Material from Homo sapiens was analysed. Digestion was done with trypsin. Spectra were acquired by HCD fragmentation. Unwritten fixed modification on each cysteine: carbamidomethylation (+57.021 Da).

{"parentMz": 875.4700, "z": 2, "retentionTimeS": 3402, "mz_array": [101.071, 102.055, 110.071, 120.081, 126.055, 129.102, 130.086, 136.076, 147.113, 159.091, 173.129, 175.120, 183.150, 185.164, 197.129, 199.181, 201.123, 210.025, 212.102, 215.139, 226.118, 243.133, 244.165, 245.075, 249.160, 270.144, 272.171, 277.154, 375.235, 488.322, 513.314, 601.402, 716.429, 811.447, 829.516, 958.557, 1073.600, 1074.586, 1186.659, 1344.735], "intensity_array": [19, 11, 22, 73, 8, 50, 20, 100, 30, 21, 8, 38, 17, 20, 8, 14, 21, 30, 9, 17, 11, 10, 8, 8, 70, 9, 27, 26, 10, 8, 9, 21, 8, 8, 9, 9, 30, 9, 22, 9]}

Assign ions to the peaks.
y1 = 175.120, y3 = 375.235, y4 = 488.322, y5 = 601.402, y6 = 716.429, y7 = 829.516, y8 = 958.557, y9 = 1073.600, y10 = 1186.659, y12 = 1344.735, b2 = 277.154, a2 = 249.160, int IS-CO = 173.129, int TL-H2O = 197.129, int IS = 201.123, int TL = 215.139, int LE = 243.133, int DE = 245.075, imm. E = 102.055, imm. Y = 136.076

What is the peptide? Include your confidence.
YLEGTLDEIDIISLR - 99%

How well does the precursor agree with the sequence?
We calculate m/z 875.4671, so the error is +3.3 ppm.

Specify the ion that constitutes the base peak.
m/z 136.076 is imm. Y: the immonium ion of tyrosine.

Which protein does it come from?
Kinesin-like protein KIF9 (KIF9, Q9HAQ2), residues 402 to 416.

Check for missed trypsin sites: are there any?
No missed cleavages.